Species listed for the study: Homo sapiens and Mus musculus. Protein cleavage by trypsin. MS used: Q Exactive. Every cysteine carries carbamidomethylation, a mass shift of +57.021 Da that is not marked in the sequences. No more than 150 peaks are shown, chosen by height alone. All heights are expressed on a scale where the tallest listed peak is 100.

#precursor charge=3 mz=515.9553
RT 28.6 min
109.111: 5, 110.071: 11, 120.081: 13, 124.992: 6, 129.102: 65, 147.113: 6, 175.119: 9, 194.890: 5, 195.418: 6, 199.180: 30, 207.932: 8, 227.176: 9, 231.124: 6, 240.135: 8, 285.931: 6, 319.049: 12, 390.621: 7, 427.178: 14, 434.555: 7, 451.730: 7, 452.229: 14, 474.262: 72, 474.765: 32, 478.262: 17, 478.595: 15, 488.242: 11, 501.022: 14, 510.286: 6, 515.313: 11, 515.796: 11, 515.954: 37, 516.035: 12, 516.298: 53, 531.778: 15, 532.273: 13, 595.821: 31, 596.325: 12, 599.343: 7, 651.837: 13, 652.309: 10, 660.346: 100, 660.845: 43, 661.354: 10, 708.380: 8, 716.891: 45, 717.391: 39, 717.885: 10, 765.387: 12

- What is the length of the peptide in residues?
  12 residues in total.

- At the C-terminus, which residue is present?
  Arginine (R).

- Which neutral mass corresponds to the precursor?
  Mass (neutral) 1544.844 Da, computed as (m/z − 1.00728) × 3.

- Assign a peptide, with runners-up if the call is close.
  ILEKDKRTQQMR 0.99

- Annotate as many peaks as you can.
  * 175.119 = y1
* 474.262 = y7++
* 531.778 = y8++
* 595.821 = y9++
* 660.346 = y10++
* 716.891 = y11++
* 478.262 = y11+++
* 227.176 = b2
* 599.343 = b5
* 651.837 = y10-NH3++
* 708.380 = y11-NH3++
* 199.180 = a2
* 510.286 = p-NH3+++
* 515.954 = p+++
* 474.765 = y7++ 13C
* 478.595 = y11+++ 13C
* 596.325 = y9++ 13C
* 660.845 = y10++ 13C
* 717.391 = y11++ 13C